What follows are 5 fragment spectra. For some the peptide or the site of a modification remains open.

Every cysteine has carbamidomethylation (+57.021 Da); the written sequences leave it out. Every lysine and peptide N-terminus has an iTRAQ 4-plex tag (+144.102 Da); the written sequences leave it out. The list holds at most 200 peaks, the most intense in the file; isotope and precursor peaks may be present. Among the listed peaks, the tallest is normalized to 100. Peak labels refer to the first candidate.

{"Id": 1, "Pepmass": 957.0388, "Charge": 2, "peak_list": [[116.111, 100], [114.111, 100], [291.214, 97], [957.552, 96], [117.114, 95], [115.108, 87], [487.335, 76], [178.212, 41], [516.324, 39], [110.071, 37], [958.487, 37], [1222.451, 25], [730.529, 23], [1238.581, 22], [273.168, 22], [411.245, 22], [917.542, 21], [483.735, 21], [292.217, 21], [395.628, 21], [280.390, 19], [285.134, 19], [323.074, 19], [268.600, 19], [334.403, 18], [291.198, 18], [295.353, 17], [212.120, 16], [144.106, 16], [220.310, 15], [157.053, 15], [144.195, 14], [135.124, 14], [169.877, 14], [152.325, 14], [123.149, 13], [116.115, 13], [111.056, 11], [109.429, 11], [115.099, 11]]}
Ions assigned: -
Match: no peptide assigned

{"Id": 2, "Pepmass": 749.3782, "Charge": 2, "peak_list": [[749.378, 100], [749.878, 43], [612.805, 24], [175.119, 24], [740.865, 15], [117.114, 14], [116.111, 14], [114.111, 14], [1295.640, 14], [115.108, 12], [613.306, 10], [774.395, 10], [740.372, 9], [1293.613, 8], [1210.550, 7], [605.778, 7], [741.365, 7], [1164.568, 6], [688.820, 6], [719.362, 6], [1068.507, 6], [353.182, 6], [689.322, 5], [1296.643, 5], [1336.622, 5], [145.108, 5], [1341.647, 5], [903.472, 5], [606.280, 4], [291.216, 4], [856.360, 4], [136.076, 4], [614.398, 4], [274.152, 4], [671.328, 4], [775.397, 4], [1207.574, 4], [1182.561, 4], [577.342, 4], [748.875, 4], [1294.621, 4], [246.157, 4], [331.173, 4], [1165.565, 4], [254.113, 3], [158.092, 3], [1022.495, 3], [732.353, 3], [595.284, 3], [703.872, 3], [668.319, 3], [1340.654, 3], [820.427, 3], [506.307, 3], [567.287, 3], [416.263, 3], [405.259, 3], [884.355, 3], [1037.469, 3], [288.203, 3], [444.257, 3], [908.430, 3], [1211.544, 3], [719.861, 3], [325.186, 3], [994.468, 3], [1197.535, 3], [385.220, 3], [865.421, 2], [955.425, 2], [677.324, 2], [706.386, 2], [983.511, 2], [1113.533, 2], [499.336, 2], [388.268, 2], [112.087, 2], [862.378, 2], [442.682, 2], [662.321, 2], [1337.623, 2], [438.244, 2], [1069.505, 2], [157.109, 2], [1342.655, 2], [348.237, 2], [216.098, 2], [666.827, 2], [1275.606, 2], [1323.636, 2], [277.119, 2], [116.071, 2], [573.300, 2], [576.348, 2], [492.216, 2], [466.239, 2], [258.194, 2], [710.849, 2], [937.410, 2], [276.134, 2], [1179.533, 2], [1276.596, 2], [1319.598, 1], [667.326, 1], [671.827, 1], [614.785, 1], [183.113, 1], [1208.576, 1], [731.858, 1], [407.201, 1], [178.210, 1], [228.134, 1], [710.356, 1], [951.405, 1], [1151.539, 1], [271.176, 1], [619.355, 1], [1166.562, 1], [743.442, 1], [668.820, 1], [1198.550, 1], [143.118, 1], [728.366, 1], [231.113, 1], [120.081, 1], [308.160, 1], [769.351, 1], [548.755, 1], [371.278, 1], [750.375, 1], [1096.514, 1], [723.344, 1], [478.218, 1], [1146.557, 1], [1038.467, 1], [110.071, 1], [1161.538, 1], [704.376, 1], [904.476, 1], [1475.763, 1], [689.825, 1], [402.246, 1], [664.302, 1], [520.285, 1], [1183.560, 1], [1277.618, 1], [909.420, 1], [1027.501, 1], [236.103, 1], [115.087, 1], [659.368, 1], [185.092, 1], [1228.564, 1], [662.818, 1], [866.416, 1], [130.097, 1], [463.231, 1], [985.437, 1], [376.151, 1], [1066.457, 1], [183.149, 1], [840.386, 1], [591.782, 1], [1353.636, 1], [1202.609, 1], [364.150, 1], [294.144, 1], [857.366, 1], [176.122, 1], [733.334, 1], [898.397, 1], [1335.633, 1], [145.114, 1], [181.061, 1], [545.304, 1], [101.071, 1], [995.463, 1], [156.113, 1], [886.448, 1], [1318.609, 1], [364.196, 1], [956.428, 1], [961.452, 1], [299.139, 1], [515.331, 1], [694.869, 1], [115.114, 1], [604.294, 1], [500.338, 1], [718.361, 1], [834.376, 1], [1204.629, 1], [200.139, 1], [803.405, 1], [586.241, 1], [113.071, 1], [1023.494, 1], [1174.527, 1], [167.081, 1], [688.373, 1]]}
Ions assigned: -
Match: none found

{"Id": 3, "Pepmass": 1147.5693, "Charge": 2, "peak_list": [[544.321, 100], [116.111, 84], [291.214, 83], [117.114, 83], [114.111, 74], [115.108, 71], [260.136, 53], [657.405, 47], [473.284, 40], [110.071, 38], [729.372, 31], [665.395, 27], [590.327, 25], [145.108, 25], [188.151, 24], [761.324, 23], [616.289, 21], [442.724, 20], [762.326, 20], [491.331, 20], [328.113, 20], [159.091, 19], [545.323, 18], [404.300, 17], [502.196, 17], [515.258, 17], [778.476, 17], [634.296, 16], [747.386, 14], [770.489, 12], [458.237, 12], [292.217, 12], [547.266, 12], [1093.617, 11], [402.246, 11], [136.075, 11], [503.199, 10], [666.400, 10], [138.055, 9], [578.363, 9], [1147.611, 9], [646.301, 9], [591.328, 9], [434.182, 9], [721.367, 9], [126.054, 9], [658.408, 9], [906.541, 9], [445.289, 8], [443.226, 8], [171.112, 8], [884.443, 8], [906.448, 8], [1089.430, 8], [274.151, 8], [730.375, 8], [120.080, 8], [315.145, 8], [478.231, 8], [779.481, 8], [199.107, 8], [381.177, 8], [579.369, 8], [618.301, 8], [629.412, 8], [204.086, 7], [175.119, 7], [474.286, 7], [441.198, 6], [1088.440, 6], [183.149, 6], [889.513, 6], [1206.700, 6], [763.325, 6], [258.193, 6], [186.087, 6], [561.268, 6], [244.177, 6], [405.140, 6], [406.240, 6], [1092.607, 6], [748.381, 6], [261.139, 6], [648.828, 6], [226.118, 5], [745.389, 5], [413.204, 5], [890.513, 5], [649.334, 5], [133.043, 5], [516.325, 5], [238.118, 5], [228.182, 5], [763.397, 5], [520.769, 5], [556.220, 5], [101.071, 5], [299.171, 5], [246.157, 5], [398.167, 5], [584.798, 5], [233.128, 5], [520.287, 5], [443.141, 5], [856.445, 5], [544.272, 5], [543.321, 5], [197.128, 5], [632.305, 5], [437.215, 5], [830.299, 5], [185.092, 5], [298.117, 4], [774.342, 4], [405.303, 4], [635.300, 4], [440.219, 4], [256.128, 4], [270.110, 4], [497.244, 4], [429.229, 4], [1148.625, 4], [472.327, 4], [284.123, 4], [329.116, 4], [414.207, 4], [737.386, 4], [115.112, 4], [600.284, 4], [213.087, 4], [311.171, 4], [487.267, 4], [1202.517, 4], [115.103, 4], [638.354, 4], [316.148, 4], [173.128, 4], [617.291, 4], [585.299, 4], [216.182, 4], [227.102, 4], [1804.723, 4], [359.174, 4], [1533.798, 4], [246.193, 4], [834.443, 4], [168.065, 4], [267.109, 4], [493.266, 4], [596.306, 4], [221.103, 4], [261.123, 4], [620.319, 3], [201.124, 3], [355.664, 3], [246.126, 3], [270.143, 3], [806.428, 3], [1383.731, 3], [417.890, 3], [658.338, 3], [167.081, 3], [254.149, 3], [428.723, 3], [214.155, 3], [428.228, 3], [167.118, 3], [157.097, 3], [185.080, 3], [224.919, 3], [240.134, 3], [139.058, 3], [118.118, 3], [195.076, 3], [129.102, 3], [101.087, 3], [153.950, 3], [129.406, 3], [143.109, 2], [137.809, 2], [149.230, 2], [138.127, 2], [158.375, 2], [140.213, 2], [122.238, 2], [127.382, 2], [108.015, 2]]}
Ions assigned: -
Match: unknown

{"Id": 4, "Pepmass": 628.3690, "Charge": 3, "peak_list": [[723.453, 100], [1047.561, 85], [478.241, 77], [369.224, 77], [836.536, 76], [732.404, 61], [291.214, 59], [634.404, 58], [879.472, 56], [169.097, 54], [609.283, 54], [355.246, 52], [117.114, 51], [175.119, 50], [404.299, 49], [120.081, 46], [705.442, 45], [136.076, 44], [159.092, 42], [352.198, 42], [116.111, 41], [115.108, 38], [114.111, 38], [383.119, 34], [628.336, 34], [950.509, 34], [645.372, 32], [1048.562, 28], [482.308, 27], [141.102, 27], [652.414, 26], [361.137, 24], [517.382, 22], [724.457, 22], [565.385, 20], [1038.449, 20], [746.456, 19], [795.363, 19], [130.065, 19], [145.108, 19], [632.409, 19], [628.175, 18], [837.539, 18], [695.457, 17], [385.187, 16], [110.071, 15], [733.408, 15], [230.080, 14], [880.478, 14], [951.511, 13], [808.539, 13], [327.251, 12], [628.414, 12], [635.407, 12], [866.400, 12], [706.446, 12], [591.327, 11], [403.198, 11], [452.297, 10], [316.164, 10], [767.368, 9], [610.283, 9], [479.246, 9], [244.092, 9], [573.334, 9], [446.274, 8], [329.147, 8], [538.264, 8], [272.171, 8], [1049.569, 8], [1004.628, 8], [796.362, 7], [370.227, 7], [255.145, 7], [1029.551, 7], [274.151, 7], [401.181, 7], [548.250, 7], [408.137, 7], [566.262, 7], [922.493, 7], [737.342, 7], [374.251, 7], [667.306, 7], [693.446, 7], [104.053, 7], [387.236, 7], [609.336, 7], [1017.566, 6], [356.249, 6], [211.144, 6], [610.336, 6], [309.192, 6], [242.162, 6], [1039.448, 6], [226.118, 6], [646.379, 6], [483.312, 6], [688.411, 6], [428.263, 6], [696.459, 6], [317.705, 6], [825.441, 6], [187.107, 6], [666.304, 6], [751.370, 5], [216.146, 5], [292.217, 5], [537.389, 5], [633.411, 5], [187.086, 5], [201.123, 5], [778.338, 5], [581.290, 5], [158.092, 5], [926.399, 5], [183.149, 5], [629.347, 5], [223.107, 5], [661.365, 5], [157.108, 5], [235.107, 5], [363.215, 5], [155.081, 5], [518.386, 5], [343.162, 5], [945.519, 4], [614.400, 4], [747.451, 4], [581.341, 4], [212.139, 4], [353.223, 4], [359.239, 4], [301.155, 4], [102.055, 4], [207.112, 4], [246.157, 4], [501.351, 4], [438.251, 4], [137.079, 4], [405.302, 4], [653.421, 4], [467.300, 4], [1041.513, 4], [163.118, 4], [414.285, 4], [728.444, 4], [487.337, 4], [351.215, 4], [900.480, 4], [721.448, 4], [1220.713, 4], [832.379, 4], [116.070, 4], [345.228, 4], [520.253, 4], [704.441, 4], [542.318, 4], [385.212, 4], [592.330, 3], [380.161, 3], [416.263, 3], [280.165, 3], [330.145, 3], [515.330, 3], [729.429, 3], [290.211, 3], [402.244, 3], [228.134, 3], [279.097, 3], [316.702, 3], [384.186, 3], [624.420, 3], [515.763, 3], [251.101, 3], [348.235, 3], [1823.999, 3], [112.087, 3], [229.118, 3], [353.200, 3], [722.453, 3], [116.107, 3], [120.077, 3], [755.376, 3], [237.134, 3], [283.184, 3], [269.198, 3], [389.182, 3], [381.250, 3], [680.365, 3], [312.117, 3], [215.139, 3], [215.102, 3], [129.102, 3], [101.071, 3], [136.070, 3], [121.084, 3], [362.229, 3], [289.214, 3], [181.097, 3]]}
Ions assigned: -
Match: none found

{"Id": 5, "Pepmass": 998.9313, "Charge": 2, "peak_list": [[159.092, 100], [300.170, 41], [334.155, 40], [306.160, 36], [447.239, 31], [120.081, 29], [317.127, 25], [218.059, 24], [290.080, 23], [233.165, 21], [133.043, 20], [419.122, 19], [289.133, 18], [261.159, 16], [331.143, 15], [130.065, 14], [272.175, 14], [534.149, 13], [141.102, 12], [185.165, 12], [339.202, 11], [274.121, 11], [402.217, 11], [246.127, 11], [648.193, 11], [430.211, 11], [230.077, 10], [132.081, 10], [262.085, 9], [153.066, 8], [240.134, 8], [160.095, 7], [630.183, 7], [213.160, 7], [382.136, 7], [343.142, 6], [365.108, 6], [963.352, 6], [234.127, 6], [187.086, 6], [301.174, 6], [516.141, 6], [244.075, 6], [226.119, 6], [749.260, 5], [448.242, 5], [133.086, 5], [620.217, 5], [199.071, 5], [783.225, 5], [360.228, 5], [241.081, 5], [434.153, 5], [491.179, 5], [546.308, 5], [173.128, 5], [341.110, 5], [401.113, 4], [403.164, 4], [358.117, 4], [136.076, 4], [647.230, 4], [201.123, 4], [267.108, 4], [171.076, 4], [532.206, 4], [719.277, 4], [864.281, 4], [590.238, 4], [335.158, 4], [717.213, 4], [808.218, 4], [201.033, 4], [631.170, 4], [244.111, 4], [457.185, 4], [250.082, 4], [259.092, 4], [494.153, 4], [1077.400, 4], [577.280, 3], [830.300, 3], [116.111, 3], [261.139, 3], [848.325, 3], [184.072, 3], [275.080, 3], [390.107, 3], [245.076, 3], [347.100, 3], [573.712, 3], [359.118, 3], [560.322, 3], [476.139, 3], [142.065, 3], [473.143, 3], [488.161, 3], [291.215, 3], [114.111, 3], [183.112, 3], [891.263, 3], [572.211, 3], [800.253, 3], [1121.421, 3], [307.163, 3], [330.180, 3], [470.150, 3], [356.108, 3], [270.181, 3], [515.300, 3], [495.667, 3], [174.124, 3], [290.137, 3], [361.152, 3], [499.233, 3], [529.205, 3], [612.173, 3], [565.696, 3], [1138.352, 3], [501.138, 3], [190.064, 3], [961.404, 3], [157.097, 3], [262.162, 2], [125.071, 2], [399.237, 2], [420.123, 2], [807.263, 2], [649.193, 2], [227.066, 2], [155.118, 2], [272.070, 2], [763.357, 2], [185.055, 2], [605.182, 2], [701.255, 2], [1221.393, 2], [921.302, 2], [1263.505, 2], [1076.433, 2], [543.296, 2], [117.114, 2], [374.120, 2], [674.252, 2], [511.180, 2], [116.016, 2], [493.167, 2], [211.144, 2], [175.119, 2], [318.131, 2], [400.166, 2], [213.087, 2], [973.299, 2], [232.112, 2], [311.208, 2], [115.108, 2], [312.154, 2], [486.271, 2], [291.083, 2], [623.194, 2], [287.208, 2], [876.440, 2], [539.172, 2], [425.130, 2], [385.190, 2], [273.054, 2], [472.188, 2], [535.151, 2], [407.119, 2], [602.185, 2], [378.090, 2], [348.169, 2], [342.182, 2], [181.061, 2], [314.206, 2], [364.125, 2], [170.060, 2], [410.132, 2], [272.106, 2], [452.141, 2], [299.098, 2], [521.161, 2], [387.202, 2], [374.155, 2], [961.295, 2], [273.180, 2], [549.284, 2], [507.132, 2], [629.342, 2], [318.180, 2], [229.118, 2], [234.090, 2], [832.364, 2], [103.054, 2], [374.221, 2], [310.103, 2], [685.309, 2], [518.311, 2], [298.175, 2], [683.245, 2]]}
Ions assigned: -
Match: no confident match

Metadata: Species sampled: Mus musculus. The proteins were cleaved with trypsin. For these measurements the instrument was Q Exactive.